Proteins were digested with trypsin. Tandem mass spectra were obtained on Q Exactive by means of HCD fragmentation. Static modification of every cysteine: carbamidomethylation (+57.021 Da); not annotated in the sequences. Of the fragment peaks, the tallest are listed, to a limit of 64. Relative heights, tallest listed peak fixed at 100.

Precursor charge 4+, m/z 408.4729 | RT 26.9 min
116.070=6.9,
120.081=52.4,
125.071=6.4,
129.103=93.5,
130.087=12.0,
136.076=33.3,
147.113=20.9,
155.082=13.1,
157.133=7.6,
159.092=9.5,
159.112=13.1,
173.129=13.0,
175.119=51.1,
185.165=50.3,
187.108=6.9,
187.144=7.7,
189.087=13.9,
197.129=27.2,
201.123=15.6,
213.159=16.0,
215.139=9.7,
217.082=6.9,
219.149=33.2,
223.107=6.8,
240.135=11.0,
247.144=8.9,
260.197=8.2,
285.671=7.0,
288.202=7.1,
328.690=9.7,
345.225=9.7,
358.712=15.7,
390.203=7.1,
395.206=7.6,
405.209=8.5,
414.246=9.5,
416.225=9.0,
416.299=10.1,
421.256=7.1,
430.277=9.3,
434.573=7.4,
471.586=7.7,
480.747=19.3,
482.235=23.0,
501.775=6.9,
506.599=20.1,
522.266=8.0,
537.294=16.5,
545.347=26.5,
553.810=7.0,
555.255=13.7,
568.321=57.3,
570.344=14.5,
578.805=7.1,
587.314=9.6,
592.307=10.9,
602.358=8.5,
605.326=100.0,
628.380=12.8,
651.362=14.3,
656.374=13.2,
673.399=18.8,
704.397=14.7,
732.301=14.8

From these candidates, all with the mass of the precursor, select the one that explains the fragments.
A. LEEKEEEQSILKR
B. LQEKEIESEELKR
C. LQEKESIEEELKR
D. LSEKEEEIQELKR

Choice D, LSEKEEEIQELKR.

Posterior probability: 99%
Assignments: 173.129 = a2, 175.119 = y1, 201.123 = b2, 328.690 = y5-NH3^2+, 416.299 = y3, 434.573 = y10^3+, 506.599 = y12^3+, 545.347 = y4, 651.362 = y10^2+, 656.374 = y5-NH3, 673.399 = y5